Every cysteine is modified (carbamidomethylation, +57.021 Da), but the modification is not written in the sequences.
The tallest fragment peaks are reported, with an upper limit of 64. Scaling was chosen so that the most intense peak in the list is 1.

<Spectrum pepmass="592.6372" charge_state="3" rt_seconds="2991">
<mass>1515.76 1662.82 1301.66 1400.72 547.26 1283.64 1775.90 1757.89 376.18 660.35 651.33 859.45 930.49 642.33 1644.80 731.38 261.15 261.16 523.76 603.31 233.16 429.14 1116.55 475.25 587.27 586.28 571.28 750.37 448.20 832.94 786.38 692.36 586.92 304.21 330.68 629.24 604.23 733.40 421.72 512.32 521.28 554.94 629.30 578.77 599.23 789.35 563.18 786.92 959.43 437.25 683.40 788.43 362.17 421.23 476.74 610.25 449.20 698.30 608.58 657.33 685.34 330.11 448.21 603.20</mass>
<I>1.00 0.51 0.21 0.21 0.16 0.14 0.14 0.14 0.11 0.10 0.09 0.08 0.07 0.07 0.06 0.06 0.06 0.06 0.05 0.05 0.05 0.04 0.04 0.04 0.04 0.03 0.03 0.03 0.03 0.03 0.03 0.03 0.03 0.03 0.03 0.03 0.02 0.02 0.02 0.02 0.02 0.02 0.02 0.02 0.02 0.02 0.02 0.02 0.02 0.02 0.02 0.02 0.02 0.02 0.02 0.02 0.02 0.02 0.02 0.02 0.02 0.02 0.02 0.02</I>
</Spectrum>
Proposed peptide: IFDVQDKAQAIVDDAK
Match confidence: confident
Could also be: none
Calculated mass: 1774.9101 Da
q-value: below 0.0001
Annotation: 1515.76 y_14 | 1662.82 y_15 | 1301.66 y_12 | 1400.72 y_13 | 547.26 y_5 | 1283.64 y_12-H2O | 1775.90 precursor | 376.18 b_3 | 660.35 y_6 | 651.33 y_12++ | 859.45 y_8 | 930.49 y_9 | 642.33 y_12-H2O++ | 1644.80 y_15-H2O | 731.38 y_7 | 261.16 b_2 | 603.31 b_5 | 233.16 a_2 | 1116.55 b_10 | 475.25 b_4 | 586.28 b_5-NH3 | 448.20 y_4 | 692.36 y_13-NH3++ | 330.68 y_6++ | 421.72 y_8-NH3++ | 521.28 y_10-NH3++ | 554.94 y_15+++ | 362.17 int FDV | 421.23 y_8-H2O++

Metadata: Peptides were generated by digestion with trypsin.